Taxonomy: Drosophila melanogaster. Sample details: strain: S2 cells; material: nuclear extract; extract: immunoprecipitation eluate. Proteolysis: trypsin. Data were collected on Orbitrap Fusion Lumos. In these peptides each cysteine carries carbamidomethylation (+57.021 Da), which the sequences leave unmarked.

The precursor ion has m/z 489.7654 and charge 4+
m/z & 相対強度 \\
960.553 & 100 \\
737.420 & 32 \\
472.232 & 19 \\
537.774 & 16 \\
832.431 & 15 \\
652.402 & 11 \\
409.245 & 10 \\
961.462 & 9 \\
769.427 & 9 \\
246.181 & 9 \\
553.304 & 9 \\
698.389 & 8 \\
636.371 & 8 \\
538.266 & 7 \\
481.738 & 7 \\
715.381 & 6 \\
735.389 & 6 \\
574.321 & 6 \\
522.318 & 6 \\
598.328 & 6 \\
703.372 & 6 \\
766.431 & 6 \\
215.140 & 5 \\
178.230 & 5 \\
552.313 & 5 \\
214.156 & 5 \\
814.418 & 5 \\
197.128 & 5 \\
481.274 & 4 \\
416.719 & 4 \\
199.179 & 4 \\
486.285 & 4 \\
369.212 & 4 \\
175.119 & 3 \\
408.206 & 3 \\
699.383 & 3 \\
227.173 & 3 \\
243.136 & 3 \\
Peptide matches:
1. AKLEQQALLEEEAEAKR (prob. 99%)
PTMs: none; Chemical formula: C83H142N24O30; Precursor error: +0.1 ppm; Share of listed intensity explained: 31%; Bonds covered: 8 of 16; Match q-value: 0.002; Organism: Drosophila melanogaster
Peak assignments: 175.119 = y1; 408.206 = y7-17^2; 416.719 = y7^2; 472.232 = y8-18^2; 537.774 = y9^2; 552.313 = b5-18; 553.304 = b5-17; 574.321 = y5; 698.389 = b6; 703.372 = y6; 769.427 = b7; 814.418 = y7-18; 832.431 = y7; 961.462 = y8